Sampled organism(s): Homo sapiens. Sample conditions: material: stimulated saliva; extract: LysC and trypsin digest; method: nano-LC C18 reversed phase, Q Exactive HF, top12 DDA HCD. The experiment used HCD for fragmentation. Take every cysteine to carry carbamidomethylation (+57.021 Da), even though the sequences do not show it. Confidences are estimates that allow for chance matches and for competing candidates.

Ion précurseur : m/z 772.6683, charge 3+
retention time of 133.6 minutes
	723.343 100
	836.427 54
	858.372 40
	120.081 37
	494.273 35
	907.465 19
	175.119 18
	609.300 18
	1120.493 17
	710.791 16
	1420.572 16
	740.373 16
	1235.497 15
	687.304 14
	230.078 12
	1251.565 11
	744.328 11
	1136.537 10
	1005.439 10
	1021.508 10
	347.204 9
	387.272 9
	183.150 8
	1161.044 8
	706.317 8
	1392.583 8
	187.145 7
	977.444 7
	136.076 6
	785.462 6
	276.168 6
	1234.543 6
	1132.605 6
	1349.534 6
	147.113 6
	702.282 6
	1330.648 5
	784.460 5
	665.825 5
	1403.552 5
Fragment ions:
| m/z | ion |
|---|---|
| 175.119 | y1 +R |
| 276.168 | y2 +T |
| 347.204 | y3 +A |
| 494.273 | y4 +F |
| 609.300 | y5 +D |
| 723.343 | y6 +N |
| 836.427 | y7 +I |
| 907.465 | y8 +A |
| 1021.508 | y9 +N |
| 1136.537 | y10 +D |
| 1251.565 | y11 +D |
| 706.317 | y6-NH3 |
| 1234.543 | y11-NH3 |
| 230.078 | internal-DN |
| 120.081 | Imm-F |
Proposed sequence: RVCGLCGN(+0.98)FDDNAINDFATR (55%) / RVCGLCGNFDDNAINDFATR picked at isotope +1 (35%)
The 1 Da shift has two readings: isotope or deamidation.
Protein's organism: Homo sapiens